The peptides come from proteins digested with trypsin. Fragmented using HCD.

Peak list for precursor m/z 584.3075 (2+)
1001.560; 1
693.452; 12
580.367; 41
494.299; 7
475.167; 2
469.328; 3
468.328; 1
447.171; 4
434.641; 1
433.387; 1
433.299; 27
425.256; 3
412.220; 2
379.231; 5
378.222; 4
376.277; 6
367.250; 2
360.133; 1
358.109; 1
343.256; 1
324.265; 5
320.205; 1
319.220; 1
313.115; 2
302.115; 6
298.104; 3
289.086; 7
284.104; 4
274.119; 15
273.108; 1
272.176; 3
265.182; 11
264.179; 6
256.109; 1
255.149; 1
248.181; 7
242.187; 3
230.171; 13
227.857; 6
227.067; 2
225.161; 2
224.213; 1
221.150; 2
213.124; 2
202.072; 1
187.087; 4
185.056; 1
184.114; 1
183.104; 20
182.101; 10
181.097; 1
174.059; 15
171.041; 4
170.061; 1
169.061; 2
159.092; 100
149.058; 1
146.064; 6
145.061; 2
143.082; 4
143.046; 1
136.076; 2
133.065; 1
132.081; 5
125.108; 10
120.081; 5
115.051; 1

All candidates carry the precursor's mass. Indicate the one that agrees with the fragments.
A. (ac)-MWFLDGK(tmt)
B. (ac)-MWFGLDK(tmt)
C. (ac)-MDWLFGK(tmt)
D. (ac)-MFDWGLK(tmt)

Candidate C: (ac)-MDWLFGK(tmt). Matched b and y ion counts: 4 for A, 3 for B, 7 for C and 2 for D.

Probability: 0.99
Annotation:
376.277	y1
433.299	y2
580.367	y3
693.452	y4
174.059	b1
289.086	b2
475.167	b3
146.064	a1
447.171	a3
274.119	int(DW-CO)
302.115	int(DW)
120.081	imm F
159.092	imm W
230.171	tag ion